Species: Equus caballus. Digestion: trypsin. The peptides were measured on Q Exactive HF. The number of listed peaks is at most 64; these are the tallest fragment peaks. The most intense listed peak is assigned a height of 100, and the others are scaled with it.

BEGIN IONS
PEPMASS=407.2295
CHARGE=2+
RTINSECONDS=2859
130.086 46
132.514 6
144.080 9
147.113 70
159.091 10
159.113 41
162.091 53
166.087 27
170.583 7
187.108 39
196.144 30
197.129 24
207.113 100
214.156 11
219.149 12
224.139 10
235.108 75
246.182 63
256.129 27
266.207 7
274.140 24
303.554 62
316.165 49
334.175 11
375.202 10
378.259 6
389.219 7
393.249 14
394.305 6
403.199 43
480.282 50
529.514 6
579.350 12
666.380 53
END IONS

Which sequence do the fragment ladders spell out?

Precursor record: m/z 407.2295 | charge 2+ | neutral mass 812.444 Da.

y ladder (C-terminus first), start = water + proton (19.018):
y1 147.113: +128.095 = K
y2 246.182: +99.069 = V
y3 393.249: +147.067 = F
y4 480.282: +87.033 = S
y5 579.350: +99.068 = V
y6 666.380: +87.030 = S
Delta (MH+ - last y): 147.07 = F

Take a proton (1.007) as the start and read the b series from the N-terminus:
b2 235.108: +234.101 = a gap that fits A + Y, or F + S, or H + P (order open)
b3 334.175: +99.067 = V

Peptide matched to the spectrum: FSVSFVK, computed mass 812.443 Da.

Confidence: secure
Matched peaks: y1-17 at 130.086 | y1 at 147.113 | int SV-28 at 159.113 | int SV at 187.108 | a2 at 207.113 | b2 at 235.108 | y2 at 246.182 | int SVS-18 at 256.129 | int SVS at 274.140 | b3-18 at 316.165 | b3 at 334.175 | y3 at 393.249 | b4-18 at 403.199 | y4 at 480.282 | y5 at 579.350 | y6 at 666.380